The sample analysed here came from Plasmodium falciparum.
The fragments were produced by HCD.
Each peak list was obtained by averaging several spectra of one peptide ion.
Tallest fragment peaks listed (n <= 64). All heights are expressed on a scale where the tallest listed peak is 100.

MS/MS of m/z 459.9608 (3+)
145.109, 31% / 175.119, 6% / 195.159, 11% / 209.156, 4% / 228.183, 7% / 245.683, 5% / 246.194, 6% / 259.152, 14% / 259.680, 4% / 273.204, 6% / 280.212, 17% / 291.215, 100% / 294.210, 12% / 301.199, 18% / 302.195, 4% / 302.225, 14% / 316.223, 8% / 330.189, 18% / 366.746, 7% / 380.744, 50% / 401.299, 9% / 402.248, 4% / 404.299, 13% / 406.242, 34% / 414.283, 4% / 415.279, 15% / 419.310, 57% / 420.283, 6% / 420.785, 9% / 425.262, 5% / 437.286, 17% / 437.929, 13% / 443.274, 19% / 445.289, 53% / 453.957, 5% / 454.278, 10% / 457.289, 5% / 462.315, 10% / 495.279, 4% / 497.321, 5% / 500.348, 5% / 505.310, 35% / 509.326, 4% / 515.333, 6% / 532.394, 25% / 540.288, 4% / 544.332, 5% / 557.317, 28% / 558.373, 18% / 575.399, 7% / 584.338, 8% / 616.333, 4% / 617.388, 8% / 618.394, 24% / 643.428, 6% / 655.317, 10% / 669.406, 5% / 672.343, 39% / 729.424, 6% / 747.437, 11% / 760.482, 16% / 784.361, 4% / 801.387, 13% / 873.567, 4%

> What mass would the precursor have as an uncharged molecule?
1376.861 Da. Working: subtract the proton mass 1.00728 from the m/z, then multiply by 3.

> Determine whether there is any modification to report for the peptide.
Yes, the following: an iTRAQ 4-plex tag on the N-terminus, an iTRAQ 4-plex tag on K1 and an iTRAQ 4-plex tag on K8.

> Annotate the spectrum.
145.109 → tag ion
209.156 → b_1²⁺
259.680 → b_2²⁺
273.204 → y_1-H2O
291.215 → y_1
316.223 → b_3²⁺
380.744 → b_4²⁺
406.242 → y_2
437.286 → b_5²⁺
453.957 → precursor-H2O³⁺
500.348 → b_2-H2O
505.310 → y_3
544.332 → b_7²⁺
618.394 → y_4
729.424 → y_5-H2O
747.437 → y_5
760.482 → b_4
873.567 → b_5

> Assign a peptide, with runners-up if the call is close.
(+144.10)-K(+144.10)TIELVDK(+144.10)
Confidence: 99%
Could also be: nothing close

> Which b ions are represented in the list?
b1, b2, b3, b4, b5 and b7.

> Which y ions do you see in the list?
y1, y2, y3, y4 and y5.

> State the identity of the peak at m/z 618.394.
The ion at m/z 618.394 is y_4, corresponding to the last 4 residues (LVDK), charge 1+.